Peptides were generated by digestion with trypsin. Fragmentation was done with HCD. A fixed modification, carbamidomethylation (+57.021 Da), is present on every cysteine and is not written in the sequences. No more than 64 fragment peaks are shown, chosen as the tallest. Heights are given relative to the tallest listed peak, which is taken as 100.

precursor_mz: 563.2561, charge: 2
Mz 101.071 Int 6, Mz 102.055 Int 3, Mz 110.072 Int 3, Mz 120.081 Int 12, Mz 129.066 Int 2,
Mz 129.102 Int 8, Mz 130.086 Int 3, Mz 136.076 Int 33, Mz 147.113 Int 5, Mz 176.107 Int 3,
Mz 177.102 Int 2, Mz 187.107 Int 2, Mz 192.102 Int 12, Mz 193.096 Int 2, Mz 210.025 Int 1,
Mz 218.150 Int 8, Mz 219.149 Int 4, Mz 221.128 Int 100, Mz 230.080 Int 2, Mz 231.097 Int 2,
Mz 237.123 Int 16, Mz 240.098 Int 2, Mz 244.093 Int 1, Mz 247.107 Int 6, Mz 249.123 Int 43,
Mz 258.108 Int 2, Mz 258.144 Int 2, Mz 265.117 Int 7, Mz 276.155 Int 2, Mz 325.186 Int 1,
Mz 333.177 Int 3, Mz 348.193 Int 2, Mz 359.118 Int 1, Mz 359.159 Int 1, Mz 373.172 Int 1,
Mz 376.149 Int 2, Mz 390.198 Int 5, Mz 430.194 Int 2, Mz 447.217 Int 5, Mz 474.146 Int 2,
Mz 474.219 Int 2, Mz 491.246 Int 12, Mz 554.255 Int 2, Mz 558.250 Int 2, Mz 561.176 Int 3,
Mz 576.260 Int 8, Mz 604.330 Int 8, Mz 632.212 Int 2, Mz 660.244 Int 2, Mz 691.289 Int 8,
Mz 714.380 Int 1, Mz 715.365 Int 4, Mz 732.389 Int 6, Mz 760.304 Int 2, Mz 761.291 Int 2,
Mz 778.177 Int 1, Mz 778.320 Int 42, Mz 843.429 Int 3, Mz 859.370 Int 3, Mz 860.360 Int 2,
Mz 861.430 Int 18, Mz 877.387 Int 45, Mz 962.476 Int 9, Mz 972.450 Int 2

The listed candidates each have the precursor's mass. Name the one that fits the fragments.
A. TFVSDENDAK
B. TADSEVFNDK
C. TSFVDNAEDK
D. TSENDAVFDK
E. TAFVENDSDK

A, which is TFVSDENDAK. b and y ions matched in the spectrum: 10 for A, 1 for B, 3 for C, 1 for D and 1 for E.

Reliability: confident, 99%
Interpreted peaks: 102.055 is immonium E, 120.081 is immonium F, 129.102 is y1-H2O, 130.086 is y1-NH3, 147.113 is y1, 187.107 is VS internal, 218.150 is y2, 221.128 is a2, 244.093 is EN internal, 249.123 is b2, 333.177 is y3, 348.193 is b3, 359.118 is DEN internal, 430.194 is y4-NH3, 447.217 is y4, 474.146 is DEND internal, 554.255 is parent-H2O 2+, 558.250 is y5-H2O, 576.260 is y5, 691.289 is y6, 760.304 is y7-H2O, 761.291 is y7-NH3, 778.320 is y7, 859.370 is y8-H2O, 860.360 is y8-NH3, 877.387 is y8